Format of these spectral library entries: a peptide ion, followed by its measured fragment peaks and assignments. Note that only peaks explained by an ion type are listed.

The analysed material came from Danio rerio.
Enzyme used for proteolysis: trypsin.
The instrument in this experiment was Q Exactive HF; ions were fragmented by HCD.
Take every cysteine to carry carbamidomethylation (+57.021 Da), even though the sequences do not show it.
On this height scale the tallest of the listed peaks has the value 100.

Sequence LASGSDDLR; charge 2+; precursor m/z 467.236
157.134	39	a2
175.119	14	y1
185.128	31	b2
288.203	61	y2
366.167	18	y7-18(2+)
662.310	19	y6
749.341	100	y7
820.386	24	y8
Confidence: almost certain

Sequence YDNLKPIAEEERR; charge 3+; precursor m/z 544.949
166.114	12	y2(2+)
175.119	22	y1
230.635	13	y3(2+)
251.102	14	a2
279.097	16	b2
393.140	23	b3
452.254	34	y11(3+)
490.594	27	y12(3+)
500.266	100	y8(2+)
539.278	12	prec-17(3+)
539.610	16	prec-17(3+) 13C
564.312	67	y9(2+)
620.854	27	y10(2+)
669.364	17	y11-17(2+)
677.873	53	y11(2+)
726.869	14	y12-17(2+)
735.389	31	y12(2+)
999.518	11	y8
Confidence: almost certain